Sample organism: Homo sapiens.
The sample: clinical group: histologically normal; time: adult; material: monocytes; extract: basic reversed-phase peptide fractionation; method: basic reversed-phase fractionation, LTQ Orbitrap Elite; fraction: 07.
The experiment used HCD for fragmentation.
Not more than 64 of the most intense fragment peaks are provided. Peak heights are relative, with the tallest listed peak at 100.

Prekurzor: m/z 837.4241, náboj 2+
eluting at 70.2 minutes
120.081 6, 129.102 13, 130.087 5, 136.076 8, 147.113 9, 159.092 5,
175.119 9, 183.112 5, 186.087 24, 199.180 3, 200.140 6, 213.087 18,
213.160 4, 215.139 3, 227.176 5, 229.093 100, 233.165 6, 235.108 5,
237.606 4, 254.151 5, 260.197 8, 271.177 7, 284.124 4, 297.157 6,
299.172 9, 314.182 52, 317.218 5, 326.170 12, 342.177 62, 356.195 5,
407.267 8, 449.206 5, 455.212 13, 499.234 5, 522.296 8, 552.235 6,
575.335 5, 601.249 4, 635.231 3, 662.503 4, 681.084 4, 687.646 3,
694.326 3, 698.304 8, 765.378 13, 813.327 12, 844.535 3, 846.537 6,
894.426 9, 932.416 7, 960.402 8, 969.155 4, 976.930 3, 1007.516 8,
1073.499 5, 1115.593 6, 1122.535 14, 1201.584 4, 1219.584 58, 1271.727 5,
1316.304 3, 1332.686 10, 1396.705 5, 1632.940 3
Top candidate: (+43.01)-ANILPDIENEDFIK
Probability: 99%
Runners-up: none
Modifications: carbamylation on the N-terminus
Formula: C74H116N18O26
Calculated monoisotopic mass: 1672.8308 Da
Precursor error: +1.7 ppm
Bonds covered: 11 of 13
Observed mass: 1672.834 Da
Residues the ladder does not order: A1-N2, N9-E10
Identified fragments:
120.081 6 <immonium F>, 129.102 13 <y1-H2O>, 130.087 5 <y1-NH3>, 136.076 8 <unassigned>, 147.113 9 <y1>, 159.092 5 <unassigned>,
175.119 9 <unassigned>, 183.112 5 <unassigned>, 186.087 24 <unassigned>, 199.180 3 <int. IL-CO>, 200.140 6 <unassigned>, 213.087 18 <int. PD>,
213.160 4 <unassigned>, 215.139 3 <unassigned>, 227.176 5 <int. IL>, 229.093 100 <b2>, 233.165 6 <unassigned>, 235.108 5 <unassigned>,
237.606 4 <unassigned>, 254.151 5 <unassigned>, 260.197 8 <y2>, 271.177 7 <unassigned>, 284.124 4 <unassigned>, 297.157 6 <unassigned>,
299.172 9 <unassigned>, 314.182 52 <a3>, 317.218 5 <unassigned>, 326.170 12 <int. LPD>, 342.177 62 <b3>, 356.195 5 <unassigned>,
407.267 8 <y3>, 449.206 5 <unassigned>, 455.212 13 <int. PDIE>, 499.234 5 <unassigned>, 522.296 8 <y4>, 552.235 6 <unassigned>,
575.335 5 <unassigned>, 601.249 4 <unassigned>, 635.231 3 <unassigned>, 662.503 4 <unassigned>, 681.084 4 <unassigned>, 687.646 3 <unassigned>,
694.326 3 <unassigned>, 698.304 8 <int. PDIENE>, 765.378 13 <y6>, 813.327 12 <unassigned>, 844.535 3 <unassigned>, 846.537 6 <unassigned>,
894.426 9 <y7>, 932.416 7 <unassigned>, 960.402 8 <unassigned>, 969.155 4 <unassigned>, 976.930 3 <unassigned>, 1007.516 8 <y8>,
1073.499 5 <unassigned>, 1115.593 6 <unassigned>, 1122.535 14 <y9>, 1201.584 4 <y10-H2O>, 1219.584 58 <y10>, 1271.727 5 <unassigned>,
1316.304 3 <unassigned>, 1332.686 10 <y11>, 1396.705 5 <unassigned>, 1632.940 3 <unassigned>